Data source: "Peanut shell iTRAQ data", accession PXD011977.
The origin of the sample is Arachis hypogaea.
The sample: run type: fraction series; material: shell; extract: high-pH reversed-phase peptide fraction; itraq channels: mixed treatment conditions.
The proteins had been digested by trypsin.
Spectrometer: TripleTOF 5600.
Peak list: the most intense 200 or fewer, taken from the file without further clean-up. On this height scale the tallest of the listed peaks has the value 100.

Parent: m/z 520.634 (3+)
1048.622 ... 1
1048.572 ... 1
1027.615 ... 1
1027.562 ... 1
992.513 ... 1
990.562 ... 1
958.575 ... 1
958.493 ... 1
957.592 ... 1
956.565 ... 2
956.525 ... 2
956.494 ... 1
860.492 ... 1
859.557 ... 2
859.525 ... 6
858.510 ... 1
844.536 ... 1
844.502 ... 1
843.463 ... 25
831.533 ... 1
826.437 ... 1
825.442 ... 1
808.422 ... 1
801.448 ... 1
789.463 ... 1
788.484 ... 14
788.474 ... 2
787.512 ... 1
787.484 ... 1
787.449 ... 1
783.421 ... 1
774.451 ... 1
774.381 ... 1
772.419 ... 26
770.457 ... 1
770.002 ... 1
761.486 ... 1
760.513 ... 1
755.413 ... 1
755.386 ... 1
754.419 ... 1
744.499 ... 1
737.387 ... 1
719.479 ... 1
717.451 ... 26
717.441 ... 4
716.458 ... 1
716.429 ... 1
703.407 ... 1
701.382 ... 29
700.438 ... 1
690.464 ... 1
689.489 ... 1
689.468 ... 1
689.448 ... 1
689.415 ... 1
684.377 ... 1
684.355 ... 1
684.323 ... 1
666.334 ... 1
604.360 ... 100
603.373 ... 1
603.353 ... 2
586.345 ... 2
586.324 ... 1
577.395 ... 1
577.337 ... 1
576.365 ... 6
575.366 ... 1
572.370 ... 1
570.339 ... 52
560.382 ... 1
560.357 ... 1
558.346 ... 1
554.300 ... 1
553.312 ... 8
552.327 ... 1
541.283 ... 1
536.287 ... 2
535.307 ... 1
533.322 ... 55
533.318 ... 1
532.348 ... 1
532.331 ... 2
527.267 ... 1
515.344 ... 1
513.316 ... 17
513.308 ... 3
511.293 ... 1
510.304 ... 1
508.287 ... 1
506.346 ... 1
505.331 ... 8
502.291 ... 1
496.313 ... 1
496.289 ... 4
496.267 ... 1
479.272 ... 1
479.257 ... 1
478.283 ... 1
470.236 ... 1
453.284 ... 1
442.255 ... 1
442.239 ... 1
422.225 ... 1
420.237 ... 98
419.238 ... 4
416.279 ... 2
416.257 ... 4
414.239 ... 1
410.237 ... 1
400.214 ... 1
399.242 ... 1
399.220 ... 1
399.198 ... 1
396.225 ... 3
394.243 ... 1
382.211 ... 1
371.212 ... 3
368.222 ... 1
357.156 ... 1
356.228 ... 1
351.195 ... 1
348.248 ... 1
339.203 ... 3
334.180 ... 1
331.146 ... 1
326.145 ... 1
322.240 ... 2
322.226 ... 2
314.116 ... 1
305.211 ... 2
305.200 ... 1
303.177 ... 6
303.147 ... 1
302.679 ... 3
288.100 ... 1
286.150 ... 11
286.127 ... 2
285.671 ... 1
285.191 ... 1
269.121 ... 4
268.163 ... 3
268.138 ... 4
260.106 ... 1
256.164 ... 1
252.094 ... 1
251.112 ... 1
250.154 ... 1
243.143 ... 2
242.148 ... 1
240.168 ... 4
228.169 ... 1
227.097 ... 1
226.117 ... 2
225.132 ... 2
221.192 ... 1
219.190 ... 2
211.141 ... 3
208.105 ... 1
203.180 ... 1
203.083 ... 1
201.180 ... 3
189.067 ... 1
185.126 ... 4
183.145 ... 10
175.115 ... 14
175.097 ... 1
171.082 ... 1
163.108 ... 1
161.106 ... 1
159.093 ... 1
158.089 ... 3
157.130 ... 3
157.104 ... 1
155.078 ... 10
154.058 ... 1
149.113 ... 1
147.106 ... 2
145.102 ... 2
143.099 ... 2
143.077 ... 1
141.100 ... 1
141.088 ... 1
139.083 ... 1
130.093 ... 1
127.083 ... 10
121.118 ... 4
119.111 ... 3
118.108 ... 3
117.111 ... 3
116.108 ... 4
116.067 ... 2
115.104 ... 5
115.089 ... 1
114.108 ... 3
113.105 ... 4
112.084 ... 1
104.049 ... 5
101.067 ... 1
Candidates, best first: {"(+304.21)-DIAIAAMGPIQR": "confident"}
Modifications: an iTRAQ 8-plex tag on the N-terminus
Formula: C61[13C]7H118N19[15N]O19S
Matched intensity: 73%
Fragment assignments:
| m/z | ion |
|---|---|
| 175.115 | y1 |
| 303.177 | y2 |
| 416.257 | y3 |
| 513.316 | y4 |
| 570.339 | y5 |
| 285.671 | y5^2 |
| 701.382 | y6 |
| 351.195 | y6^2 |
| 772.419 | y7 |
| 843.463 | y8 |
| 422.225 | y8^2 |
| 956.525 | y9 |
| 1027.562 | y10 |
| 420.237 | b1 |
| 533.322 | b2 |
| 604.360 | b3 |
| 717.441 | b4 |
| 788.484 | b5 |
| 859.525 | b6 |
| 990.562 | b7 |
| 158.089 | y1-NH3 |
| 286.150 | y2-NH3 |
| 399.242 | y3-NH3 |
| 496.289 | y4-NH3 |
| 553.312 | y5-NH3 |
| 684.355 | y6-NH3 |
| 755.386 | y7-NH3 |
| 826.437 | y8-NH3 |
| 586.345 | b3-H2O |
| 770.457 | b5-H2O |
| 505.331 | a2 |
| 576.365 | a3 |
| 689.448 | a4 |
| 203.083 | int AM |
| 242.148 | int IQ |
| 256.164 | int AIA |
| 260.106 | int AMG |
| 331.146 | int AAMG |
| 339.203 | int PIQ |
| 357.156 | int AMGP |
| 396.225 | int GPIQ |
| 305.211 | whole tag |
| 113.105 | reporter ion |
| 114.108 | reporter ion |
| 115.104 | reporter ion |
| 116.108 | reporter ion |
| 117.111 | reporter ion |
| 118.108 | reporter ion |
| 119.111 | reporter ion |
| 121.118 | reporter ion |
| 159.093 | y1-NH3 iso1 |